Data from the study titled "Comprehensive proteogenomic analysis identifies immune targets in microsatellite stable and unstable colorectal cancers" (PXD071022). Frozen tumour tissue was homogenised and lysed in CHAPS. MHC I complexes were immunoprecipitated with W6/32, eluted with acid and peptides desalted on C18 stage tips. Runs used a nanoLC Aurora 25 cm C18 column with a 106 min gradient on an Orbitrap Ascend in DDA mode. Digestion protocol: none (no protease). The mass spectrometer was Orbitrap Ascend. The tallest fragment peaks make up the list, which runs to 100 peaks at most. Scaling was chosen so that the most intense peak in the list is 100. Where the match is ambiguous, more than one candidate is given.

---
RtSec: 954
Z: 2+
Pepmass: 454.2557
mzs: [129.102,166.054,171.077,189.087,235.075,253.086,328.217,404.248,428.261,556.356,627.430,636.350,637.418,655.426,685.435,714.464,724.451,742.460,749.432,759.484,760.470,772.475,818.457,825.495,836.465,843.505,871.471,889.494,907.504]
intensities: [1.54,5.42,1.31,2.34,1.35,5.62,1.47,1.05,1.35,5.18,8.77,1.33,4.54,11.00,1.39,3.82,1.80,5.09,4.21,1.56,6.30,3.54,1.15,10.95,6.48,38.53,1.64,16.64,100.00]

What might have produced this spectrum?
ASLRKVSM(ox)
Match confidence: 99%

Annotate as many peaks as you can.
166.054 y1, 189.087 y2-CH4SO, 235.075 y2-H2O, 253.086 y2, 328.217 b6^2, 428.261 b4, 556.356 b5, 627.430 a6, 636.350 y5, 637.418 b6-H2O, 655.426 b6, 685.435 y6-CH4SO, 714.464 a7, 724.451 b7-H2O, 742.460 b7, 749.432 y6, 818.457 y7-H2O, 836.465 y7, 907.504 parent